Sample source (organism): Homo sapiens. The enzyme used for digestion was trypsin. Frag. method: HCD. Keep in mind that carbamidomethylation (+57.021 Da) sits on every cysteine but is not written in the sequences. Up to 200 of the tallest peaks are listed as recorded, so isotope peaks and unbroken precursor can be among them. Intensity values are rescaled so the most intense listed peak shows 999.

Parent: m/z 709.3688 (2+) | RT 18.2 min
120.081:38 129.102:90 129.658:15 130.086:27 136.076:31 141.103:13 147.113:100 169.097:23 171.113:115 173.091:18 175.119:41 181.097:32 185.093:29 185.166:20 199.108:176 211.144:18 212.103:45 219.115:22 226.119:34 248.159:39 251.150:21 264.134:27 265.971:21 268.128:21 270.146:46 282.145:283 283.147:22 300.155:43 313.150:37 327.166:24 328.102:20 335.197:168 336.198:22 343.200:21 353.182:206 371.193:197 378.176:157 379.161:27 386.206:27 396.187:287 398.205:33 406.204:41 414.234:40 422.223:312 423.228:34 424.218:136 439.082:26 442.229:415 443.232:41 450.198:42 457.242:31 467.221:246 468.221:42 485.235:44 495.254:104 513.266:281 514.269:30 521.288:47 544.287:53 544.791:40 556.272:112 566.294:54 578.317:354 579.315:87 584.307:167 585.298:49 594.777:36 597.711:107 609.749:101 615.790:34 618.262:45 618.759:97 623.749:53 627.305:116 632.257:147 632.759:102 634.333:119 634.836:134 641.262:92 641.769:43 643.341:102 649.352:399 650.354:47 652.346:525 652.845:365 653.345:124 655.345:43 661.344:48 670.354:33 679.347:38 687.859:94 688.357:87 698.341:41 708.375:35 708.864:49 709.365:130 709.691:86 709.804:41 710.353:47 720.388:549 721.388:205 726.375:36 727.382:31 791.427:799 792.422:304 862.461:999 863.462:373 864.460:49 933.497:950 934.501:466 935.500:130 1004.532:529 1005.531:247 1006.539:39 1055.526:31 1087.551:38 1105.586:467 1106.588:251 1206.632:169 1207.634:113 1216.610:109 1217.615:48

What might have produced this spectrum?
(+43.01)-APTTAAAAAAGVSSTK 99%

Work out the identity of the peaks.
y1 (147.113); y2 (248.159); y3 (335.197); y4 (422.223); y5 (521.288); y6 (578.317); y7 (649.352); y8 (720.388); y9 (791.427); y10 (862.461); y11 (933.497); y12 (1004.532); y13 (1105.586); y14 (1206.632); y15 2+ (652.346); b2 (212.103); b3 (313.150); b5 (485.235); b6 (556.272); b7 (627.305); b8 (698.341); y1-H2O (129.102); y1-NH3 (130.086); y13-H2O 2+ (544.287); y15-H2O 2+ (643.341); b4-H2O (396.187); b5-H2O (467.221); a5 (457.242); a8 (670.354); precursor 2+ (709.365); internal-PT-CO (171.113); internal-TA (173.091); internal-PT-H2O (181.097); internal-PT (199.108); internal-PTT-H2O (282.145); internal-PTT (300.155); internal-PTTA (371.193); internal-PTTAA (442.229); internal-PTTAAA (513.266); internal-PTT-H2O isotope (283.147); y3 isotope (336.198); y4 isotope (423.228); internal-PTTAA isotope (443.232); b5-H2O isotope (468.221); internal-PTTAAA isotope (514.269); y13-H2O 2+ isotope (544.791); y6 isotope (579.315); y7 isotope (650.354); y15 2+ isotope (652.845); y15 2+ 2nd isotope (653.345); y8 isotope (721.388); y10 isotope (863.462); y10 2nd isotope (864.460); y11 isotope (934.501); y11 2nd isotope (935.500); y12 isotope (1005.531); y12 2nd isotope (1006.539); y13 isotope (1106.588); y14 isotope (1207.634)